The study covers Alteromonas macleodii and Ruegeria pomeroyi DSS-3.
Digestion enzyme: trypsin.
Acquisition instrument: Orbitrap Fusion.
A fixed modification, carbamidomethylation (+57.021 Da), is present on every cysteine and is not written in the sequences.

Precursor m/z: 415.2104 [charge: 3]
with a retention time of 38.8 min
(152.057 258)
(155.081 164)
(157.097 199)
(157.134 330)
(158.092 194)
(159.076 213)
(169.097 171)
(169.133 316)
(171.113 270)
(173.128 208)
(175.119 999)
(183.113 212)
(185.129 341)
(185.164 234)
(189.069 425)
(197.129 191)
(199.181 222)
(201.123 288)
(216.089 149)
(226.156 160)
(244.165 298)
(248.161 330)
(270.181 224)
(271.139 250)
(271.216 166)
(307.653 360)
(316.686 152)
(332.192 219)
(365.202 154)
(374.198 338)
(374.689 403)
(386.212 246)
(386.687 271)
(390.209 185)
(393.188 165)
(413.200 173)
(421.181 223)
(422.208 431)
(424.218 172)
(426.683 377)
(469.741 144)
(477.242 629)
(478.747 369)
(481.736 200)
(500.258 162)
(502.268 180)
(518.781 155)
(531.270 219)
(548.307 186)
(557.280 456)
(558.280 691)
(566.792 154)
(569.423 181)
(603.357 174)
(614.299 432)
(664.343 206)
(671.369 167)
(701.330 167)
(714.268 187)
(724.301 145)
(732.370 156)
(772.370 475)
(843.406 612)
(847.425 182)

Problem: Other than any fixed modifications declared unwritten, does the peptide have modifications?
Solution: Modifications to report: none.

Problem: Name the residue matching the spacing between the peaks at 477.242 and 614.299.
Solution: The spacing comes out at 137.057. That corresponds to histidine (H), residue mass 137.059.

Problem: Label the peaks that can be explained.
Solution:
mz,ion
175.12,y1 +R
390.21,y3 +TN
477.24,y4 +S
614.30,y5 +H
307.65,y5++
772.37,y7 +GT
386.69,y7++
843.41,y8 +A
422.21,y8++
478.75,y9++ +L
189.07,b2 +MG
158.09,y1-NH3
413.20,y8-H2O++
469.74,y9-H2O++
270.18,int(GVL)

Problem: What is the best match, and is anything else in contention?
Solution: MGVLAGTHSTNR (high)

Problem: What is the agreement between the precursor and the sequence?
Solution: Calculated m/z 415.2119 implies an error of -3.6 ppm.